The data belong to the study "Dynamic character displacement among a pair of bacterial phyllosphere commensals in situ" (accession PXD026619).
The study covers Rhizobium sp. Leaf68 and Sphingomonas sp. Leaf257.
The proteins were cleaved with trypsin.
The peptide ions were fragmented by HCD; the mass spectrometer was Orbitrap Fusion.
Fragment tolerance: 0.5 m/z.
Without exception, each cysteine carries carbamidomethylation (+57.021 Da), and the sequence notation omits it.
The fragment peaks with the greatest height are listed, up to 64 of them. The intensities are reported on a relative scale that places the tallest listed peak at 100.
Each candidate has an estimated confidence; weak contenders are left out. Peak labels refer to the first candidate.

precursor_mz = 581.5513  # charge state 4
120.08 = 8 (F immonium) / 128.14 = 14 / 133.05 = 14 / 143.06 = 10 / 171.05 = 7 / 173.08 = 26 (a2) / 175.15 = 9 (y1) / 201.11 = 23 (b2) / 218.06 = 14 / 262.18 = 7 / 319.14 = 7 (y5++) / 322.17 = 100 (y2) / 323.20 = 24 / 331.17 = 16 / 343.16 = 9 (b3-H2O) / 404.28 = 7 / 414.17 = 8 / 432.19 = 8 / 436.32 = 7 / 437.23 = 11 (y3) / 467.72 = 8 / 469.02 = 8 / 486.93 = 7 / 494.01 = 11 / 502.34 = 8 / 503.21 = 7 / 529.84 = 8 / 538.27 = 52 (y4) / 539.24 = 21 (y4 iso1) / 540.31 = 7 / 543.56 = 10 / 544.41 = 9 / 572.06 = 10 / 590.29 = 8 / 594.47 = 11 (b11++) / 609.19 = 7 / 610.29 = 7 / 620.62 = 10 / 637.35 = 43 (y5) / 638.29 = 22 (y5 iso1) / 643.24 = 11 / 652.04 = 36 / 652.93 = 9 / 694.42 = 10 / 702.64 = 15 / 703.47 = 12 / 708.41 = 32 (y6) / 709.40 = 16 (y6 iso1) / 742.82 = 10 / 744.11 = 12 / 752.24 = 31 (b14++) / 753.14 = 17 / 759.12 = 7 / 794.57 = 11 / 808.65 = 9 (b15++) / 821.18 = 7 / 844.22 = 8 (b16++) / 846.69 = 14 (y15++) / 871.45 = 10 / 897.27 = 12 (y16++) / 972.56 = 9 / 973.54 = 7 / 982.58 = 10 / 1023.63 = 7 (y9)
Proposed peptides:
- VTCGITPAHLHLSDIAVTDFR - 0.99
Mods: only the fixed ones | Precursor mass error: -1.3 ppm | Matched intensity: 51% | Bond coverage: 12 of 20